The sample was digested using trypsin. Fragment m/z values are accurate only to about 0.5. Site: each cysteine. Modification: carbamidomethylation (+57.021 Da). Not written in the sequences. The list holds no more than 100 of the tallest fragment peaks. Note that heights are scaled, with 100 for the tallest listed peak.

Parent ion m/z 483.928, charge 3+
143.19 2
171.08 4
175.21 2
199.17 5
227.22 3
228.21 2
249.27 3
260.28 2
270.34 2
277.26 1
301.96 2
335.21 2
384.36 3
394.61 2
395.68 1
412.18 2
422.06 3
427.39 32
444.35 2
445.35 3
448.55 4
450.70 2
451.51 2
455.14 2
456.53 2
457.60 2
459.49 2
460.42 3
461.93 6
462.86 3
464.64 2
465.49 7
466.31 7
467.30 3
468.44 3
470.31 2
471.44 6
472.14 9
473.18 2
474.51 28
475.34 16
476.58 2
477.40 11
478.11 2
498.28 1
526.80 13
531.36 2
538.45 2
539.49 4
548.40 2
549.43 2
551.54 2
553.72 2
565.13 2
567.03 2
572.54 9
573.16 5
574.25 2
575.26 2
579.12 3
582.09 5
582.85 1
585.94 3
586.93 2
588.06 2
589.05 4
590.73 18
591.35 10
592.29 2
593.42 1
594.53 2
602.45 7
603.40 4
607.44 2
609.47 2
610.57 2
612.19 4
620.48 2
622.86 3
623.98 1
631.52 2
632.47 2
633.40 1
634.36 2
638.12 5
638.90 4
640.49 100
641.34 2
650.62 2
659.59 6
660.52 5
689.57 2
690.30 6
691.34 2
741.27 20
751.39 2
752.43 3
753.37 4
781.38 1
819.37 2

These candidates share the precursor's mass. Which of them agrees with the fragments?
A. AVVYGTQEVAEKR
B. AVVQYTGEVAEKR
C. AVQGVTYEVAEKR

Best fit: B
Matched b and y fragment ions: 10 for A, 12 for B and 9 for C.

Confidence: 99%
Ions assigned: y11^2+ = 640.49, y11^3+ = 427.39, b9^2+ = 474.51, y10^2+ = 590.73, y9^2+ = 526.80, y5 = 602.45, b2 = 171.08, y5 13C = 603.40, y8^2+ = 445.35